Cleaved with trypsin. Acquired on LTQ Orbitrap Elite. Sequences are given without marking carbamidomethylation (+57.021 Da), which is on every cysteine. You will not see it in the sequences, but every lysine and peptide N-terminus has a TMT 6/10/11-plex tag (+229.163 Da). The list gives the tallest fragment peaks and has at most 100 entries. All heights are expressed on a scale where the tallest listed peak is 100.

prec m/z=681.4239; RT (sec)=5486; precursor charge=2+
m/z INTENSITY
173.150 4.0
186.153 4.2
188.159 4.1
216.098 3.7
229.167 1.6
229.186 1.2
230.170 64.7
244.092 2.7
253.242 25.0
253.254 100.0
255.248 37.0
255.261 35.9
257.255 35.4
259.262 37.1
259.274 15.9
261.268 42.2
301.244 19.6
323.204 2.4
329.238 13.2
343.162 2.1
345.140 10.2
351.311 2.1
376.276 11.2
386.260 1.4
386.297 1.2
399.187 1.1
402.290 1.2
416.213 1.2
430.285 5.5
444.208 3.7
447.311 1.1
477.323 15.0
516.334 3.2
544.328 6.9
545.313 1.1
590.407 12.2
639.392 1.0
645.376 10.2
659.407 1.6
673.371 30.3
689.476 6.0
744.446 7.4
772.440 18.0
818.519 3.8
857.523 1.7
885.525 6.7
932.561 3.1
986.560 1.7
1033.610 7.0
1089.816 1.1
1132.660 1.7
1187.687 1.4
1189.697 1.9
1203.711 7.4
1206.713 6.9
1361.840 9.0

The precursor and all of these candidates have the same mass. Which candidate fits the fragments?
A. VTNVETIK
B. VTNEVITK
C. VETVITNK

Answer: B (VTNEVITK). A count of matched b and y ions gives 10 for A, 13 for B and 4 for C.

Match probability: 0.99
Ion assignments: 230.170 is intact tag | 301.244 is a1 | 329.238 is b1 | 343.162 is int. NEV | 345.140 is int. TNE | 376.276 is y1 | 402.290 is a2 | 430.285 is b2 | 444.208 is int. TNEV | 477.323 is y2 | 516.334 is a3 | 544.328 is b3 | 590.407 is y3 | 645.376 is a4 | 673.371 is b4 | 689.476 is y4 | 744.446 is a5 | 772.440 is b5 | 818.519 is y5 | 857.523 is a6 | 885.525 is b6 | 932.561 is y6 | 1033.610 is y7 | 1361.840 is prec